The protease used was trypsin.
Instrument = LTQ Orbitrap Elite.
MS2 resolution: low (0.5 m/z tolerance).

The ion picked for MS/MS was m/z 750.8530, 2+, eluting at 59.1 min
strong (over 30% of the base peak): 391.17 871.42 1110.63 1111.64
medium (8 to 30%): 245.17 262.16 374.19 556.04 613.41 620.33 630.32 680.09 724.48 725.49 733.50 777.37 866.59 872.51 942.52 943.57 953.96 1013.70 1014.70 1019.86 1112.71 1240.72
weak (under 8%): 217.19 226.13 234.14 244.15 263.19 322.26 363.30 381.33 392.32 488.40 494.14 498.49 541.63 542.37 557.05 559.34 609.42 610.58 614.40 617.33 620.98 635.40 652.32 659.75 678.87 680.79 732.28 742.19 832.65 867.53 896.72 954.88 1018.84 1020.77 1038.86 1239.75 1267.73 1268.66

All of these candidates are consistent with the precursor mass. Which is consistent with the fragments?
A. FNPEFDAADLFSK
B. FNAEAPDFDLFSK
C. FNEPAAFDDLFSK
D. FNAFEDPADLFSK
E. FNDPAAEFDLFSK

Answer: C
How many b and y ions match? 13 for A, 10 for B, 19 for C, 11 for D and 8 for E.

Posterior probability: 0.99
Identified fragments: 217.19 (y2-NH3), 244.15 (b2-H2O), 245.17 (b2-NH3), 262.16 (b2), 374.19 (b3-NH3), 381.33 (y3), 391.17 (b3), 392.32 (b3 iso1), 488.40 (b4), 542.37 (b5-NH3), 556.04 (y10++), 559.34 (b5), 609.42 (y5), 620.33 (y11++), 630.32 (b6), 724.48 (y6), 725.49 (y6 iso1), 777.37 (b7), 871.42 (y7), 872.51 (y7 iso1), 942.52 (y8), 943.57 (y8 iso1), 1013.70 (y9), 1014.70 (y9 iso1), 1110.63 (y10), 1111.64 (y10 iso1), 1267.73 (b11)